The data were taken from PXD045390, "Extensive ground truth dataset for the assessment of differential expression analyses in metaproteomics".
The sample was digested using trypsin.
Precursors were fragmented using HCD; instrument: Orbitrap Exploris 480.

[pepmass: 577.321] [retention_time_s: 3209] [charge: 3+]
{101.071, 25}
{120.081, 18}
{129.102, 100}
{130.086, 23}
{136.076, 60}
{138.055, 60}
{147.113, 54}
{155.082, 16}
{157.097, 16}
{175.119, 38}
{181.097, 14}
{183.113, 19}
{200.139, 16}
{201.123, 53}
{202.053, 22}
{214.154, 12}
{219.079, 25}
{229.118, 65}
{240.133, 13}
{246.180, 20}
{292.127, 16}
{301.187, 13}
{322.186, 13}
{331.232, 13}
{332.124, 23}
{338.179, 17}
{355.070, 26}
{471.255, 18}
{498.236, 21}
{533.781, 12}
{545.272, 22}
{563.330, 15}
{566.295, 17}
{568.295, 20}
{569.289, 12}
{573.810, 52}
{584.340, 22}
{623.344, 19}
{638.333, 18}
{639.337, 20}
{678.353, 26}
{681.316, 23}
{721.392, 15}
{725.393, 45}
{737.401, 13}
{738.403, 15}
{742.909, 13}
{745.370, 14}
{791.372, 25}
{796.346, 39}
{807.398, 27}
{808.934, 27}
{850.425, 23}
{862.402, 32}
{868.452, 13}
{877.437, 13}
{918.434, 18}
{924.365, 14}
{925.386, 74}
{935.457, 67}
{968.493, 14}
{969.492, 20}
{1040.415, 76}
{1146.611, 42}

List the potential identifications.
IDQKVPAKEQFDAIK
Probability correct: 99%

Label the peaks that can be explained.
101.07: imm. Q | 120.08: imm. F | 129.10: y(1)-H2O+ | 130.09: y(1)-NH3+ | 147.11: y(1)+ | 201.12: a(2)+ | 229.12: b(2)+ | 331.23: y(3)+ | 471.26: internal-DQKV | 573.81: y(10)++ | 584.34: b(5)+ | 623.34: y(11)++ | 721.39: y(6)+ | 742.91: y(13)-NH3++ | 808.93: y(14)++ | 850.43: y(7)+ | 1146.61: y(10)+
Likely interfering peptide: AM[+15.9949]QEDAAVFR/2 at m/z 577.27, with 175.12: y(1)+ | 219.08: b(2)+ | 322.19: y(2)+ | 563.33: y(5)+ | 678.35: y(6)+ | 807.40: y(7)+ | 935.46: y(8)+